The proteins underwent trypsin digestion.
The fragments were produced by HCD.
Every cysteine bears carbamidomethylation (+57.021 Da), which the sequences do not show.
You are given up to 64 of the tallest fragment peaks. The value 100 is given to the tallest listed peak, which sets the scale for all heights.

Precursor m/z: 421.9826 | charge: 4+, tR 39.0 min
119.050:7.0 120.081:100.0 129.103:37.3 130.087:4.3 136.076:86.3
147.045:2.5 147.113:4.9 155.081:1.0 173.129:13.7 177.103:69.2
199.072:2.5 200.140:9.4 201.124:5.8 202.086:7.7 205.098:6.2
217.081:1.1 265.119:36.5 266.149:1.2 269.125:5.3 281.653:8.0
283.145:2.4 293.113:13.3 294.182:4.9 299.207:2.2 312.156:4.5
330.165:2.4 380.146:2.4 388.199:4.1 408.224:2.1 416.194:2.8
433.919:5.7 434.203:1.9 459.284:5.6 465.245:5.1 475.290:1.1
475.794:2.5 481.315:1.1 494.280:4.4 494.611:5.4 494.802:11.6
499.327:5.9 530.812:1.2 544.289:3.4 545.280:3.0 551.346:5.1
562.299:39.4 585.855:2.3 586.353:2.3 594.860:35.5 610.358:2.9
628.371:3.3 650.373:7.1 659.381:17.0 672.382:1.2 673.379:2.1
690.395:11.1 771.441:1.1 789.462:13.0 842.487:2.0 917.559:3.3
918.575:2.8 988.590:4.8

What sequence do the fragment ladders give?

The precursor sits at m/z 421.9826 with charge 4+, so the neutral mass is 1683.901 Da.

Reading from the C-terminal end, the y series starts at water plus a proton (19.018):
y1 147.113: +128.095 = K
y2 294.182: +147.069 = F
y3 408.224: +114.042 = N
y4 465.245: +57.021 = G
y5 562.299: +97.054 = P
y6 690.395: +128.096 = K
y7 789.462: +99.067 = V
y8 917.559: +128.097 = K
y9 988.590: +71.031 = A
Going from the last y ion to the whole peptide (MH+): 696.32 = an unread stretch

Reading, N- to C-terminus: [696.32 Da]AKVKPGNFK (unresolved stretches are given as masses).

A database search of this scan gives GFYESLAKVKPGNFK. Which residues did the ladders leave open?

696.32: GFYESL, 696.312 by calculation
Peptide mass: 1683.898 Da (calculated).

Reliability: confident
Interpreted peaks:
| m/z | ion |
|---|---|
| 147.113 | y1 |
| 294.182 | y2 |
| 408.224 | y3 |
| 465.245 | y4 |
| 562.299 | y5 |
| 281.653 | y5^2 |
| 690.395 | y6 |
| 789.462 | y7 |
| 917.559 | y8 |
| 459.284 | y8^2 |
| 988.590 | y9 |
| 494.802 | y9^2 |
| 551.346 | y10^2 |
| 594.860 | y11^2 |
| 659.381 | y12^2 |
| 494.280 | y13^3 |
| 205.098 | b2 |
| 129.103 | y1-H2O |
| 130.087 | y1-NH3 |
| 585.855 | y11-H2O^2 |
| 650.373 | y12-H2O^2 |
| 177.103 | a2 |
| 155.081 | internal PG |
| 173.129 | internal SL-CO |
| 199.072 | internal ES-H2O |
| 200.140 | internal AK |
| 201.124 | internal SL |
| 217.081 | internal ES |
| 265.119 | internal YE-CO |
| 269.125 | internal PGN |
| 293.113 | internal YE |
| 299.207 | internal AKV |
| 312.156 | internal ESL-H2O |
| 330.165 | internal ESL |
| 380.146 | internal YES |
| 416.194 | internal PGNF |
| 120.081 | imm F |
| 136.076 | imm Y |
| 494.611 | y13^3 13C |
| 586.353 | y11-H2O^2 13C |